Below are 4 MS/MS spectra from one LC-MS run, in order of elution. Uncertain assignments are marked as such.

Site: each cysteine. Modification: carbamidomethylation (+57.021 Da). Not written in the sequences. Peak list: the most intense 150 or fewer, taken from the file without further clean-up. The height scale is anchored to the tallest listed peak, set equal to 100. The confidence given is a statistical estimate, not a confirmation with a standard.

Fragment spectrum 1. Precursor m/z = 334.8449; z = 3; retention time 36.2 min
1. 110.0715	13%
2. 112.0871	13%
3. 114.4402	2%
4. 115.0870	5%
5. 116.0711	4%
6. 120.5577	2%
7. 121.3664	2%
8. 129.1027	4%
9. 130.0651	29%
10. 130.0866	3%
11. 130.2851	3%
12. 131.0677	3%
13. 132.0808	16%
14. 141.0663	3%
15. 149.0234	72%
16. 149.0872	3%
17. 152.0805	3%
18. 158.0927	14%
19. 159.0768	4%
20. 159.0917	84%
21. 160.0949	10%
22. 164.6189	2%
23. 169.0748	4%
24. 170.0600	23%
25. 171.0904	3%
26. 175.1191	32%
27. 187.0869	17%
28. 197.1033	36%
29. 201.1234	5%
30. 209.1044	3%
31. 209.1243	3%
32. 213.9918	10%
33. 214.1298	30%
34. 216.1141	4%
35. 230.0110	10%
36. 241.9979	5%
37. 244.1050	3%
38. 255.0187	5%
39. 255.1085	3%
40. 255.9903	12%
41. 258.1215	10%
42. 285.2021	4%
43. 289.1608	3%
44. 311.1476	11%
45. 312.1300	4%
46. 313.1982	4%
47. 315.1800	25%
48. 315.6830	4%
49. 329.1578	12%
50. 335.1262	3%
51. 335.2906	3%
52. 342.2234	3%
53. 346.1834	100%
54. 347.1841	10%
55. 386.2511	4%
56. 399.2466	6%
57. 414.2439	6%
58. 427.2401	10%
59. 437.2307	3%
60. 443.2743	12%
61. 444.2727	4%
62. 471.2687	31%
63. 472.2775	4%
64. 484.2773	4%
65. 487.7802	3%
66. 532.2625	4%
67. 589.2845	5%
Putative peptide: GRVTGWGNR - high
Modifications: none | Monoisotopic mass: 1001.5155 Da | Observed mass: 1001.513 Da
Assigned peaks:
y3: 346.1834
W immonium: 159.0917
b2-17: 197.1033
y1: 175.1191
b5: 471.2687
b2: 214.1298
y1-17: 158.0927
R-17 immonium: 112.0871
a5: 443.2743
y3-17: 329.1578
y4-17^2+: 258.1215
W immonium isotope: 160.0949
y3 isotope: 347.1841
b4: 414.2439
y5: 589.2845
VT internal: 201.1234
y4: 532.2625
a4: 386.2511
a3: 285.2021
TG internal: 159.0768
b3: 313.1982
TG-18 internal: 141.0663
y2: 289.1608

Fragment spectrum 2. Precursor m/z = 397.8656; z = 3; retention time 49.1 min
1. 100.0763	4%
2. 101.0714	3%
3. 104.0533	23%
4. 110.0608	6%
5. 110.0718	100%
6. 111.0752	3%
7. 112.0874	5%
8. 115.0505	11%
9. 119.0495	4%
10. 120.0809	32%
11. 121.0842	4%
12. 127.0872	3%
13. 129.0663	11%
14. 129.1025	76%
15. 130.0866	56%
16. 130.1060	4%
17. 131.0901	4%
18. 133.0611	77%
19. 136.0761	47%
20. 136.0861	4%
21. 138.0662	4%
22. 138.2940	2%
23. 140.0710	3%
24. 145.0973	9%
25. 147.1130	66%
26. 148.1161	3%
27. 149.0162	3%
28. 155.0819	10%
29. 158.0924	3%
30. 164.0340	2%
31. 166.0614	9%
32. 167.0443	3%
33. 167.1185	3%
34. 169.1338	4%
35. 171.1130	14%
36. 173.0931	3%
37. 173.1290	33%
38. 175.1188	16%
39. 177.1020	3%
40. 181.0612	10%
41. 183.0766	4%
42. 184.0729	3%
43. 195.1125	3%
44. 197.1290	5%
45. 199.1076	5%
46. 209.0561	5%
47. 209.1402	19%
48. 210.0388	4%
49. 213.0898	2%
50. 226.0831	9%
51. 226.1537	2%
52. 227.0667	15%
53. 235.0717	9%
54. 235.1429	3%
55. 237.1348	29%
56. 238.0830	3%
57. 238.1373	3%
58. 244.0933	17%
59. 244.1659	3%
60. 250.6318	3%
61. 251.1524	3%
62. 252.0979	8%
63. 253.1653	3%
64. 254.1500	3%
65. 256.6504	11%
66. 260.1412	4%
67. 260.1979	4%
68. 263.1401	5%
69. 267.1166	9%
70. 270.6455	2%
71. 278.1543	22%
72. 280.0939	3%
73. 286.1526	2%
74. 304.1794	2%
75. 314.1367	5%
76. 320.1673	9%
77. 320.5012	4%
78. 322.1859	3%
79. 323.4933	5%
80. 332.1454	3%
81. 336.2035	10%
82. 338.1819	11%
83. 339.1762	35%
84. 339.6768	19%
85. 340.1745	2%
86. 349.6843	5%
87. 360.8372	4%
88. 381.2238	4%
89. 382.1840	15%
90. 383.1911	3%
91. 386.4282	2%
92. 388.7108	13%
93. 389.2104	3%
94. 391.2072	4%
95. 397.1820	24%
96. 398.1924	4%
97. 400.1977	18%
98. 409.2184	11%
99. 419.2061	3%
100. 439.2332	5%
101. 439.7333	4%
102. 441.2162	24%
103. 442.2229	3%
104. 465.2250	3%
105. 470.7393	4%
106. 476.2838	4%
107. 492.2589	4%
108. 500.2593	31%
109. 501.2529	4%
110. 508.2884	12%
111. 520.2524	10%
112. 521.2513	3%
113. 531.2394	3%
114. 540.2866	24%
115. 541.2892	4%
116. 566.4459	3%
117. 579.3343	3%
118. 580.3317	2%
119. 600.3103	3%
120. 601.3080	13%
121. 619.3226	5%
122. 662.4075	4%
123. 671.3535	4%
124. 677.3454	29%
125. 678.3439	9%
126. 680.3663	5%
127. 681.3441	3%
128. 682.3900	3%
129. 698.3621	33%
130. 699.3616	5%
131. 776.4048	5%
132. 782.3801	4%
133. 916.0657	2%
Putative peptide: DQATVHVYMK - high
Modifications: none | Monoisotopic mass: 1190.5754 Da | Observed mass: 1190.575 Da
Assigned peaks:
H immonium: 110.0718
y1-18: 129.1025
y1: 147.1130
y1-17: 130.0866
Y immonium: 136.0761
y5^2+: 339.1762
y5: 677.3454
y3: 441.2162
y4: 540.2866
M immonium: 104.0533
y2: 278.1543
y5^2+ isotope: 339.6768
HVY internal: 400.1977
b2: 244.0933
b2-17: 227.0667
y6^2+: 388.7108
TVH internal: 338.1819
ATVH internal: 409.2184
VHV internal: 336.2035
y5 isotope: 678.3439
b2-18: 226.0831
y7^2+: 439.2332
y1-17 isotope: 131.0901
y2-18: 260.1412
y4 isotope: 541.2892
y7^2+ isotope: 439.7333
y1-18 isotope: 130.1060
Q immonium: 101.0714
H immonium isotope: 111.0752
y3 isotope: 442.2229
y1 isotope: 148.1161
y6^2+ isotope: 389.2104
HVYM internal: 531.2394
y4^2+: 270.6455

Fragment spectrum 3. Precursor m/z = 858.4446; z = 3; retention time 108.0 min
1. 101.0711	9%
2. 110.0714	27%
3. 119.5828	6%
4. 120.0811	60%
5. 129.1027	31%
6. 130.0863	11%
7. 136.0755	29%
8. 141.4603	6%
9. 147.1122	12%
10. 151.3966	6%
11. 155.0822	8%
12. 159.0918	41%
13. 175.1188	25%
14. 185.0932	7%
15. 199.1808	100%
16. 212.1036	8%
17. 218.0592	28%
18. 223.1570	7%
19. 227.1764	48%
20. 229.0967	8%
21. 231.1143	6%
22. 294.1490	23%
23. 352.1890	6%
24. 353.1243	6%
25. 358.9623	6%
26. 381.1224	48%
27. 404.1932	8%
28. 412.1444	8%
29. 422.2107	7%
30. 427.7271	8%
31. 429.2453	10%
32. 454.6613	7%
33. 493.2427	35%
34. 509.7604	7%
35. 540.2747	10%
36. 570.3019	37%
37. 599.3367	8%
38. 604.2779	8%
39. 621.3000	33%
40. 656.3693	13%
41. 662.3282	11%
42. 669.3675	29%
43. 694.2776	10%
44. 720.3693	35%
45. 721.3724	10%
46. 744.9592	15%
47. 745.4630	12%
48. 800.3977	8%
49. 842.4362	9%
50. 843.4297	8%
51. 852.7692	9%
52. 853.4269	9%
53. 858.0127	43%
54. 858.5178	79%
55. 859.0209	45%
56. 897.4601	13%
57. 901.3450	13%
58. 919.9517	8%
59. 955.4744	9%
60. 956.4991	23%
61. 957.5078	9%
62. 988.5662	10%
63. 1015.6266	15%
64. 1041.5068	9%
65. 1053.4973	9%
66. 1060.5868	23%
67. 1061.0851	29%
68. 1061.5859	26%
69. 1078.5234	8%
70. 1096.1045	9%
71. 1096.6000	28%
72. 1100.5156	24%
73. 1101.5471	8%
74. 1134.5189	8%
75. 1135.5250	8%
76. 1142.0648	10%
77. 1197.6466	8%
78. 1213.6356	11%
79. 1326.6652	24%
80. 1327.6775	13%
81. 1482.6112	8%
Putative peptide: ILTGNSRVDLQEINNWVQAQM[+15.9949]K - fairly high
Modifications: oxidation on M21 | Monoisotopic mass: 2572.3068 Da | Observed mass: 2572.312 Da
Assigned peaks:
a2: 199.1808
b2: 227.1764
W immonium: 159.0918
y4: 493.2427
y6: 720.3693
y5: 621.3000
y1-18: 129.1027
y2: 294.1490
b9: 956.4991
y6-64: 656.3693
y1: 147.1122
y1-17: 130.0863
y6 isotope: 721.3724
y4-64: 429.2453
Q immonium: 101.0711
b9 isotope: 957.5078
prec-17^3+: 852.7692
y5-17: 604.2779
y9 isotope: 1135.5250
b11: 1197.6466
y9: 1134.5189
y13-18^2+: 800.3977
y3-18: 404.1932
b11^2+: 599.3367
y3: 422.2107

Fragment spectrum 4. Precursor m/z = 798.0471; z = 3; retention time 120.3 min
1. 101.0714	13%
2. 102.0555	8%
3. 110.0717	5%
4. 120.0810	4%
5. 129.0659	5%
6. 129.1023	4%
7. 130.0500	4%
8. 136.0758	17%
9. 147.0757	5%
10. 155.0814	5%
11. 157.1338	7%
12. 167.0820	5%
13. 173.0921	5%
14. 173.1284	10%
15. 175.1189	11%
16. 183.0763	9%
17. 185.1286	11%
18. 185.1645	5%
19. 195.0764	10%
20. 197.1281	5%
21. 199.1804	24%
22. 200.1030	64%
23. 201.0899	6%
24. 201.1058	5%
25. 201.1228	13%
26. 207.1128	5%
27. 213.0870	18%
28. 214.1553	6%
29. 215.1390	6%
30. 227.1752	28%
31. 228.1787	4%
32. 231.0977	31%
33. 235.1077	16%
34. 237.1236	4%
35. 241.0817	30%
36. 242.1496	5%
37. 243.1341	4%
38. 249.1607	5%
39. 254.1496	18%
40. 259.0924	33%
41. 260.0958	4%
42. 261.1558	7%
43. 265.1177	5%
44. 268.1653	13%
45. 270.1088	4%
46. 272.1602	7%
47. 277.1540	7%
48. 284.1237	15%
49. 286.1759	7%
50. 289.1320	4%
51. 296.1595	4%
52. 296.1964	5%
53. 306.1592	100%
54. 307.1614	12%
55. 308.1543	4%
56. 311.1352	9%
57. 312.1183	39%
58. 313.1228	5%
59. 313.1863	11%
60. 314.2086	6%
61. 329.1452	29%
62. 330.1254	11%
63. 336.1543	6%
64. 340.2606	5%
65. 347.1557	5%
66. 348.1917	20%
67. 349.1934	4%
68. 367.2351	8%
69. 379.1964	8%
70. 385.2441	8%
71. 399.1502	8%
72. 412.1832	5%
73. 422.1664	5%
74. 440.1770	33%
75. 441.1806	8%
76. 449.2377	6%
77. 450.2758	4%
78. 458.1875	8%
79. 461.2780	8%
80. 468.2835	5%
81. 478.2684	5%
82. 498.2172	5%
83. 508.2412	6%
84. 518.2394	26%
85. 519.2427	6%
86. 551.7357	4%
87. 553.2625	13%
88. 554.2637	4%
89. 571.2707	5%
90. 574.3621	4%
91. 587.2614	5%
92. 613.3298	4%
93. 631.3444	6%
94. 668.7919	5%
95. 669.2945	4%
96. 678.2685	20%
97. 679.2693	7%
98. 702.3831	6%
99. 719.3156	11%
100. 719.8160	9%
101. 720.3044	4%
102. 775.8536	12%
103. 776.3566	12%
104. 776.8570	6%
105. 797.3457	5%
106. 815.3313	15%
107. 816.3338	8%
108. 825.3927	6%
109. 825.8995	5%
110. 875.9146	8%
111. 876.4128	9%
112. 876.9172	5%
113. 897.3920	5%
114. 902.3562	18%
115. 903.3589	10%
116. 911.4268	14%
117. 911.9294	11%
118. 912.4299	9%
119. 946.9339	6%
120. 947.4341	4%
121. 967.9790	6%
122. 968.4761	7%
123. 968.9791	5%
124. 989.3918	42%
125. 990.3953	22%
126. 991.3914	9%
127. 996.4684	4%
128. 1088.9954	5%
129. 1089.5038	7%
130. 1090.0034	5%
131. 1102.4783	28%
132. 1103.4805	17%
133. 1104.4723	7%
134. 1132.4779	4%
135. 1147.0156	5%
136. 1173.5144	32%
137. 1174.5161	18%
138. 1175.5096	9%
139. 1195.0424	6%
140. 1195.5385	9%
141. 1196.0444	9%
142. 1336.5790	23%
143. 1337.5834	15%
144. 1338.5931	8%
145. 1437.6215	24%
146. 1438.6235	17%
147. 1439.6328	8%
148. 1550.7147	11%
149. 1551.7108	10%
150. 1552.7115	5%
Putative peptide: EEAQLATVLAYALSSHCPEM[+15.9949]R - low; or EEAQLATVLAYALSSH[+15.9949]CPEMR - very low; or EEAQLATVLAYALSSHCP[+15.9949]EMR - very low
Too few site-determining ions to place the modification firmly.
Observed mass: 2391.119 Da
Assigned peaks for the first candidate:
b3-18: 312.1183
b4-18: 440.1770
b2: 259.0924
a2: 231.0977
b2-18: 241.0817
EAQ internal: 329.1452
y12: 1437.6215
LAY internal: 348.1917
ATV-18 internal: 254.1496
Y immonium: 136.0758
y12 isotope: 1438.6235
y16^2+: 911.4268
b5-18: 553.2625
Q immonium: 101.0714
LAT-18 internal: 268.1653
y13^2+ isotope: 776.3566
y13^2+: 775.8536
y16^2+ isotope: 911.9294
y12^2+: 719.3156
y1: 175.1189
b3: 330.1254
y13: 1550.7147
AQL internal: 313.1863
y13 isotope: 1551.7108
y12^2+ isotope: 719.8160
y16^2+ 2nd isotope: 912.4299
y15^2+ isotope: 876.4128
EAQ-18 internal: 311.1352
y15^2+: 875.9146
b4: 458.1875
y12 2nd isotope: 1439.6328
LATV internal: 385.2441
a1: 102.0555
b4-18 isotope: 441.1806
LAT internal: 286.1759
y17^2+ isotope: 968.4761
ATV internal: 272.1602
y17^2+: 967.9790
y14^2+: 825.3927
TVL internal: 314.2086
y13^2+ 2nd isotope: 776.8570
H immonium: 110.0717
y17^2+ 2nd isotope: 968.9791
b3-18 isotope: 313.1228
y14^2+ isotope: 825.8995
TVL-18 internal: 296.1964
y15^2+ 2nd isotope: 876.9172
y13 2nd isotope: 1552.7115
b5: 571.2707
b2 isotope: 260.0958
LAY internal isotope: 349.1934
b5-18 isotope: 554.2637
y9: 1132.4779

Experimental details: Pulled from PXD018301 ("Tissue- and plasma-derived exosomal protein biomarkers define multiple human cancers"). The study's record names Homo sapiens and Mus musculus. Recorded for this sample: material: exosomes from cell culture supernatant; extract: sequential ultracentrifugation, tryptic digest. The digesting enzyme was trypsin. The data were collected using HCD fragmentation.